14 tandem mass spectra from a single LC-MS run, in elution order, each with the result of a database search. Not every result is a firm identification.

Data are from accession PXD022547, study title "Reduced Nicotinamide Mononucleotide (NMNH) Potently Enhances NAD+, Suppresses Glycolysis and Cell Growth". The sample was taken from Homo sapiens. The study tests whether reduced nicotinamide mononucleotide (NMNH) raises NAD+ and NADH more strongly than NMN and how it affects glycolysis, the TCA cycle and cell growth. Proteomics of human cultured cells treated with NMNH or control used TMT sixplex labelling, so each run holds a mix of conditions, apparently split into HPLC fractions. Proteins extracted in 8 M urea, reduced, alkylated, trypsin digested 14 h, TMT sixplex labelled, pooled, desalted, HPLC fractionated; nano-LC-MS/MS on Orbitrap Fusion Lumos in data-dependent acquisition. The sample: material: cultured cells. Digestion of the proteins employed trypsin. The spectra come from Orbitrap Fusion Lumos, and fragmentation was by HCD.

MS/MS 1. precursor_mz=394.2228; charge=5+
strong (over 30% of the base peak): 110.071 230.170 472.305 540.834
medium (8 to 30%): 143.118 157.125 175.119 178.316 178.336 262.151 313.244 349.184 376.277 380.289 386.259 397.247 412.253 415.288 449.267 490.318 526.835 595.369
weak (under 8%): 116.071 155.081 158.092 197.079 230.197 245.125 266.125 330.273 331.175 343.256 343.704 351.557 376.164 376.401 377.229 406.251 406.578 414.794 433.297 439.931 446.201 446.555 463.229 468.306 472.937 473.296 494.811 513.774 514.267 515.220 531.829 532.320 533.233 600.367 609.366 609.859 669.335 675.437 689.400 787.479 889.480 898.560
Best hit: (tmt)-IQK(tmt)DHHQASNSSR picked at isotope +1 [high, 90%]
Annotation: 110.071 immonium H, 158.092 y(1)-NH3+, 175.119 y(1)+, 230.170 tag ion, 245.125 y(2)-NH3+, 262.151 y(2)+, 266.125 int(HQ), 331.175 y(3)-H2O+, 343.256 b(1)+, 349.184 y(3)+, 406.578 b(6)+++, 414.794 b(3)++, 446.201 y(4)-NH3+, 449.267 b(7)+++, 463.229 y(4)+, 472.305 b(4)++, 472.937 b(8)+++, 473.296 int(K(tmt)D), 531.829 b(5)-H2O++, 532.320 b(5)-NH3++, 533.233 y(5)-NH3+, 540.834 b(5)++, 600.367 b(6)-H2O++, 609.366 b(6)++

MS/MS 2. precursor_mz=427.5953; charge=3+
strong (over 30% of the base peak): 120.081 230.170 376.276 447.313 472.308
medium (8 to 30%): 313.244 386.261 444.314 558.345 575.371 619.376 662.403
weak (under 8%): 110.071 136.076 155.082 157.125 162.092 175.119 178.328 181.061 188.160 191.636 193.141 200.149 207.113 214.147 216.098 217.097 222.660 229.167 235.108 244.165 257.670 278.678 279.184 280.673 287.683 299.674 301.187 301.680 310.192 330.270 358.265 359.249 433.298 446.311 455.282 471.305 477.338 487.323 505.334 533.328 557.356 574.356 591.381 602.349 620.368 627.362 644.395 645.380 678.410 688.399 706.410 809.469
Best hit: NK(tmt)FSQAK(tmt) [very high, 98%]
Annotation: 120.081 immonium F, 207.113 int(FS-CO), 216.098 int(SQ), 217.097 int(FS-H2O), 230.170 tag ion, 235.108 int(FS), 301.187 b(3)-H2O++, 301.680 b(3)-NH3++, 310.192 b(3)++, 358.265 y(1)-H2O+, 359.249 y(1)-NH3+, 376.276 y(1)+, 444.314 a(2)+, 447.313 y(2)+, 455.282 b(2)-NH3+, 472.308 b(2)+, 477.338 int(K(tmt)F-CO), 505.334 int(K(tmt)F), 558.345 y(3)-NH3+, 575.371 y(3)+, 591.381 a(3)+, 602.349 b(3)-NH3+, 619.376 b(3)+, 644.395 y(4)-H2O+, 645.380 y(4)-NH3+, 662.403 y(4)+, 678.410 a(4)+, 688.399 b(4)-H2O+, 706.410 b(4)+, 809.469 y(5)+

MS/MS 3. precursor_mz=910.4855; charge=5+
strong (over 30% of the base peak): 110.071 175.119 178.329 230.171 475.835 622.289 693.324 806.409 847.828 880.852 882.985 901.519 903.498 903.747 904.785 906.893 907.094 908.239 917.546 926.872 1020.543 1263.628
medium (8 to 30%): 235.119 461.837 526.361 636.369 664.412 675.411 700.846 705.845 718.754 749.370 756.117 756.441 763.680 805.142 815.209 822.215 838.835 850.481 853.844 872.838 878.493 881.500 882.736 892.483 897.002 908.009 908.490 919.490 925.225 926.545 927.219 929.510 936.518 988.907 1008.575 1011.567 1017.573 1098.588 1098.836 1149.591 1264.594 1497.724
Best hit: (tmt)-LK(tmt)LHTFESHK(tmt)DEIFQVHWSPHNETILASSGTDR picked at isotope +1 [very high, 98%]
Annotation: 110.071 immonium H, 175.119 y(1)+, 230.171 tag ion, 235.119 int(PH), 475.835 b(4)++, 526.361 b(5)++, 622.289 y(6)+, 664.412 b(7)++, 675.411 b(11)+++, 693.324 y(7)+, 700.846 y(13)++, 749.370 y(14)++, 756.117 b(13)+++, 805.142 b(14)+++, 806.409 y(8)+, 847.828 b(15)+++, 880.852 b(16)+++, 906.893 precursor-NH3^5, 907.094 precursor-NH3^5 13C, 919.490 y(9)+, 926.545 b(17)+++, 926.872 b(17)+++ 13C, 1017.573 b(19)+++, 1020.543 y(10)+, 1149.591 y(11)+, 1263.628 y(12)+, 1497.724 y(14)+

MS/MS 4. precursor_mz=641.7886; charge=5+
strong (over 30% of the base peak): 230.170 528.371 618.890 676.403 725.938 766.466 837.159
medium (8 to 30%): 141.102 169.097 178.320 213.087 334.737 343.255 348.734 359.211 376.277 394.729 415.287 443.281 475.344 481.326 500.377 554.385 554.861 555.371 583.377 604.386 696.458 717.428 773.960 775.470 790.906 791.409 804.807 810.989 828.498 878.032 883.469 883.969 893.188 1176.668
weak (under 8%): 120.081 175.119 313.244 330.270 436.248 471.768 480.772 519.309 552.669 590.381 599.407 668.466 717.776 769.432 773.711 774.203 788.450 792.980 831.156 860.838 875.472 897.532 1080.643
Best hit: IGK(tmt)PAPDFK(tmt)ATAVVDGAFK(tmt)EVK(tmt) [very high, 99%]
Annotation: 120.081 immonium F, 141.102 int(PA-CO), 169.097 int(PA), 213.087 int(PD), 230.170 tag ion, 348.734 b(5)++, 376.277 y(1)+, 415.287 int(GK(tmt)), 475.344 y(2)+, 481.326 y(4)++, 500.377 a(3)+, 528.371 b(3)+, 552.669 b(12)+++, 554.861 y(5)++, 583.377 int(GK(tmt)PA), 590.381 y(6)++, 604.386 y(3)+, 618.890 y(7)++, 668.466 a(5)+, 676.403 y(8)++, 696.458 b(5)+, 717.428 y(9)-NH3++, 725.938 y(9)++, 766.466 y(15)+++, 775.470 y(10)++, 788.450 int(PDFK(tmt)A), 792.980 b(11)++, 804.807 y(16)+++, 810.989 y(11)++, 828.498 b(12)++, 837.159 y(17)+++, 860.838 y(18)+++, 878.032 b(13)++, 893.188 y(19)+++

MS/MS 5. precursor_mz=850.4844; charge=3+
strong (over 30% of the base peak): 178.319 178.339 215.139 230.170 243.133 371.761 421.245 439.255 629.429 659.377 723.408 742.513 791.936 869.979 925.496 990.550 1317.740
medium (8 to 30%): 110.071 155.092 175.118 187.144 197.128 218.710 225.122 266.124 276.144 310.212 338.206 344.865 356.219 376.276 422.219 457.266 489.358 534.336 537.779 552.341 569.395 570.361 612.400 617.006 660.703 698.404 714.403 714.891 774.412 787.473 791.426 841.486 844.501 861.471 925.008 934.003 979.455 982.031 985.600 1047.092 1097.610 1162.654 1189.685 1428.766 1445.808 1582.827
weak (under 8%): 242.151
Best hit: EILTLLQGVHQGAGFQDIPK(tmt)R [very high, 99%]
Annotation: 110.071 immonium H, 175.118 y(1)+, 215.139 a(2)+, 225.122 b(2)-H2O+, 230.170 tag ion, 242.151 int(LQ), 243.133 b(2)+, 266.124 int(HQ), 338.206 b(3)-H2O+, 356.219 b(3)+, 371.761 y(4)++, 439.255 b(4)-H2O+, 457.266 b(4)+, 552.341 b(5)-H2O+, 612.400 y(3)-NH3+, 629.429 y(3)+, 659.377 y(10)++, 714.403 y(11)-H2O++, 714.891 y(11)-NH3++, 723.408 y(11)++, 742.513 y(4)+, 774.412 b(15)-NH3++, 791.936 y(12)++, 861.471 y(14)-NH3++, 869.979 y(14)++, 925.008 y(15)-H2O++, 925.496 y(15)-NH3++, 934.003 y(15)++, 982.031 y(16)-NH3++, 985.600 y(6)+, 990.550 y(16)++, 1047.092 y(17)++, 1097.610 y(18)++, 1189.685 y(8)+, 1317.740 y(10)+, 1428.766 y(11)-NH3+, 1445.808 y(11)+

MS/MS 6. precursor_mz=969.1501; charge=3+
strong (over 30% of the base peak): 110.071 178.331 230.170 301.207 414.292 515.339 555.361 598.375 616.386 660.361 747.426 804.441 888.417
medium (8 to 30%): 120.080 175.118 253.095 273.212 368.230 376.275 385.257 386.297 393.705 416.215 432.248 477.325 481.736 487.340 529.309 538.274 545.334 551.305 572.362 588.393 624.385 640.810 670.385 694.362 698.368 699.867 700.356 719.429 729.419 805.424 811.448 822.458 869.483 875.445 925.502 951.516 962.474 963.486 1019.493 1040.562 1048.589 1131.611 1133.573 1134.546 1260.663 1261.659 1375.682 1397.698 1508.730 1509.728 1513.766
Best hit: (tmt)-AMIDSGASGNFIDHEYVAQN(deam)GIPLR [very high, 99%]
Annotation: 110.071 immonium H, 120.080 immonium F, 175.118 y(1)+, 230.170 tag ion, 273.212 a(1)+, 301.207 b(1)+, 368.230 y(3)-NH3+, 385.257 y(3)+, 432.248 b(2)+, 545.334 b(3)+, 555.361 y(5)+, 660.361 b(4)+, 670.385 y(6)+, 869.483 y(8)+, 875.445 b(7)+, 951.516 y(9)-NH3+, 962.474 b(8)+, 963.486 precursor-NH3+++, 1019.493 b(9)+, 1131.611 y(10)+, 1260.663 y(11)+, 1261.659 y(11)+ 13C, 1375.682 b(12)-H2O+, 1397.698 y(12)+, 1508.730 b(13)+

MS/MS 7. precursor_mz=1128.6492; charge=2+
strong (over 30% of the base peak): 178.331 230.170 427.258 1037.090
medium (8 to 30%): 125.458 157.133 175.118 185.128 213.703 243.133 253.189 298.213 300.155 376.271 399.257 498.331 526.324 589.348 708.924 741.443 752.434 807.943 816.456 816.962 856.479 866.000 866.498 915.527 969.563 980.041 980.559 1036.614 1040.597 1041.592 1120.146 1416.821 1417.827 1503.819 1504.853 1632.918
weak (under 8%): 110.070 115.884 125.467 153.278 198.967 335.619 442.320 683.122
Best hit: ALLEVVQSGGK(tmt)NIELAVMR [very high, 99%]
Annotation: 157.133 a(2)+, 175.118 y(1)+, 185.128 b(2)+, 230.170 tag ion, 298.213 b(3)+, 399.257 a(4)+, 427.258 b(4)+, 498.331 a(5)+, 526.324 b(5)+, 589.348 y(5)+, 708.924 y(11)++, 752.434 y(12)++, 807.943 y(13)-NH3++, 816.456 y(13)++, 866.000 y(14)++, 866.498 y(14)++ 13C, 915.527 y(15)++, 980.041 y(16)++, 1041.592 b(18)++, 1120.146 precursor-NH3++, 1416.821 y(11)+, 1417.827 y(11)+ 13C

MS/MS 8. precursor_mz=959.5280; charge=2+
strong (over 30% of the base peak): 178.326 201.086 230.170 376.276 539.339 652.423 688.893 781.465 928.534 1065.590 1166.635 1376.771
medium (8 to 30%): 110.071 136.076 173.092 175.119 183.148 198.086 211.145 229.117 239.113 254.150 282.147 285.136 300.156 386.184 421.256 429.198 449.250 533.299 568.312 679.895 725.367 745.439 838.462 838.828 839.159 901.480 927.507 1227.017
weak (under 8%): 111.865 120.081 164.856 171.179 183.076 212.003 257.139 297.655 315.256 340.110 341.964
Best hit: EAVELPLTHFELYK(tmt) [very high, 99%]
Annotation: 110.071 immonium H, 120.081 immonium F, 136.076 immonium Y, 173.092 a(2)+, 183.076 b(2)-H2O+, 183.148 int(LP-CO), 201.086 b(2)+, 211.145 int(LP), 229.117 int(VE), 230.170 tag ion, 239.113 int(TH), 257.139 int(HF-CO), 282.147 b(3)-H2O+, 285.136 int(HF), 300.156 b(3)+, 376.276 y(1)+, 386.184 int(THF), 429.198 b(4)+, 449.250 int(PLTH), 539.339 y(2)+, 652.423 y(3)+, 688.893 y(9)++, 725.367 int(PLTHFE), 745.439 y(10)++, 781.465 y(4)+, 928.534 y(5)+, 1065.590 y(6)+, 1166.635 y(7)+, 1376.771 y(9)+

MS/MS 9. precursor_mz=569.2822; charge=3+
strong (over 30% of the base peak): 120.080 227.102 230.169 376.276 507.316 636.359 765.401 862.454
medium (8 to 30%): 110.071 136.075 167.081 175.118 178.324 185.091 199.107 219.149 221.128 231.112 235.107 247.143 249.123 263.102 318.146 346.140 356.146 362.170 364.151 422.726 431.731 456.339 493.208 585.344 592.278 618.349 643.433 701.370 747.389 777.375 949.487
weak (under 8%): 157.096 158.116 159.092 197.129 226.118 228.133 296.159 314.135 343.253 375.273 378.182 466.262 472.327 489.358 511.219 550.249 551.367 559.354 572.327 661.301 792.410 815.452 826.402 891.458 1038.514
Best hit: VFDFTFSPEEMK(tmt) [very high, 99%]
Annotation: 120.080 immonium F, 157.096 int(SP-CO), 167.081 int(SP-H2O), 185.091 int(SP), 199.107 int(PE-CO), 219.149 a(2)+, 221.128 int(FT-CO), 227.102 int(PE), 230.169 tag ion, 231.112 int(FT-H2O), 235.107 int(FS), 247.143 b(2)+, 249.123 int(FT), 263.102 int(FD), 314.135 int(SPE), 346.140 int(DFT-H2O), 356.146 int(PEE), 362.170 b(3)+, 364.151 int(DFT), 376.276 y(1)+, 422.726 y(5)-H2O++, 431.731 y(5)++, 507.316 y(2)+, 511.219 int(FDFT), 592.278 b(5)-H2O+, 618.349 y(3)-H2O+, 636.359 y(3)+, 747.389 y(4)-H2O+, 765.401 y(4)+, 862.454 y(5)+, 949.487 y(6)+

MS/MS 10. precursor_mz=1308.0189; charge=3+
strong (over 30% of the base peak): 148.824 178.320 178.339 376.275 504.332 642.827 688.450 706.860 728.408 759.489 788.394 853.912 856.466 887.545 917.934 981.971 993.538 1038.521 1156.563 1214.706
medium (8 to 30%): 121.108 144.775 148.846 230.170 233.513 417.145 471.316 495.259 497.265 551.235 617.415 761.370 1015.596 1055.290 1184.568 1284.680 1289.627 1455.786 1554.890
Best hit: (tmt)-QLQEQHYQQYMQQLYQVQLAQQQAALQK(tmt) picked at isotope +1 [high, 95%]
Annotation: 230.170 tag ion, 376.275 y(1)+, 471.316 b(2)+, 497.265 b(6)++, 504.332 y(2)+, 617.415 y(3)+, 642.827 b(8)++, 688.450 y(4)+, 706.860 b(9)++, 728.408 b(4)+, 759.489 y(5)+, 788.394 b(10)++, 853.912 b(11)++, 856.466 b(5)+, 887.545 y(6)+, 917.934 b(12)++, 981.971 b(13)++, 993.538 b(6)+, 1015.596 y(7)+, 1038.521 b(14)++, 1214.706 y(9)+, 1554.890 y(12)+

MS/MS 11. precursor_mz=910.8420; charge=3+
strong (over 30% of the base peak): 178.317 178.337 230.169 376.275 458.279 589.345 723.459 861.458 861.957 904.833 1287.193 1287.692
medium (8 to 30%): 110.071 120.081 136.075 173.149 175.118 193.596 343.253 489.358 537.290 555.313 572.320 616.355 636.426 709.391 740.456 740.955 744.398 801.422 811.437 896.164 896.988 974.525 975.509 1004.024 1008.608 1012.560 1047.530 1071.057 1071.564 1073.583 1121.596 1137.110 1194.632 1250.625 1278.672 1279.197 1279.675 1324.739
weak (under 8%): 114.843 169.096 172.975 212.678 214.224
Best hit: (tmt)-IDASQTEFEK(tmt)NVWSFLK(tmt) picked at isotope +1 [very high, 99%]
Annotation: 120.081 immonium F, 230.169 tag ion, 343.253 b(1)+, 376.275 y(1)+, 458.279 b(2)+, 489.358 y(2)+, 616.355 b(4)+, 636.426 y(3)+, 723.459 y(4)+, 740.456 y(8)++, 740.955 y(8)++ 13C, 744.398 b(5)+, 861.458 b(11)++, 861.957 b(11)++ 13C, 904.833 precursor-NH3+++, 1004.024 b(13)++, 1008.608 y(6)+

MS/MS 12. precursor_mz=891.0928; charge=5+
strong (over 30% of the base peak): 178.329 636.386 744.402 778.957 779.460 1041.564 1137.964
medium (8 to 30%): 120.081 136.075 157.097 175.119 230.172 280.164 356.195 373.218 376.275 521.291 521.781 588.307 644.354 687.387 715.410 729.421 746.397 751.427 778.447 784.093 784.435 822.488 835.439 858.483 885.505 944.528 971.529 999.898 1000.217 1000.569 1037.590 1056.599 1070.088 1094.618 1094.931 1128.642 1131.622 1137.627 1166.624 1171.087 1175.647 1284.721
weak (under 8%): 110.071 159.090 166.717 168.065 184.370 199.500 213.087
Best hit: (tmt)-LIEVDK(tmt)DWVPDAAGTSLYVRPVLIGNEPSLGVSQPTR picked at isotope +1 [high, 90%]
Annotation: 136.075 immonium Y, 159.090 immonium W, 175.119 y(1)+, 230.172 tag ion, 356.195 y(3)-NH3+, 373.218 y(3)+, 521.291 y(10)++, 588.307 y(5)+, 636.386 b(7)++, 687.387 y(6)+, 729.421 b(8)++, 744.402 y(7)+, 778.957 b(9)++, 779.460 b(9)++ 13C, 784.435 y(15)++, 944.528 y(9)+, 1041.564 y(10)+, 1070.088 b(16)-NH3++

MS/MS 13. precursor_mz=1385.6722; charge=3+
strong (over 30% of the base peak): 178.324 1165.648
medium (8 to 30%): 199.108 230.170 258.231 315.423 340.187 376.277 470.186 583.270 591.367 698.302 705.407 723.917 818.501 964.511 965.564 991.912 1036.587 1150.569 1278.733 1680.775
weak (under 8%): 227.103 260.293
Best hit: WK(tmt)GFTDADNTWEPEENLDC(cam)PELIEAFLNSQK(tmt) [high, 90%]
Annotation: 199.108 int(EP-CO), 227.103 int(EP), 230.170 tag ion, 340.187 int(PEL), 376.277 y(1)+, 470.186 int(PEEN), 583.270 int(PEENL), 591.367 y(3)+, 698.302 int(PEENLD), 705.407 y(4)+, 818.501 y(5)+, 964.511 b(6)+, 965.564 y(6)+, 1036.587 y(7)+, 1150.569 b(8)+, 1165.648 y(8)+, 1278.733 y(9)+, 1680.775 b(12)+

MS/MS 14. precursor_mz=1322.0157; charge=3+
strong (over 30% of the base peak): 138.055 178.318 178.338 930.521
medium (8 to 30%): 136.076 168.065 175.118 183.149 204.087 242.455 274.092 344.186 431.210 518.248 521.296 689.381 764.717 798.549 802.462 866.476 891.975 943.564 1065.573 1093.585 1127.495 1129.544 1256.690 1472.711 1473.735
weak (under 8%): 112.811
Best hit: (tmt)-GFSPALQYYTDPLVSLENVLLTALPNHSSSPETTA picked at isotope +2 [low, 60%]
Annotation: 136.076 immonium Y, 518.248 y(5)+, 521.296 b(3)+, 689.381 b(5)+, 802.462 b(6)+, 930.521 b(7)+, 1093.585 b(8)+, 1127.495 y(11)+, 1472.711 b(11)+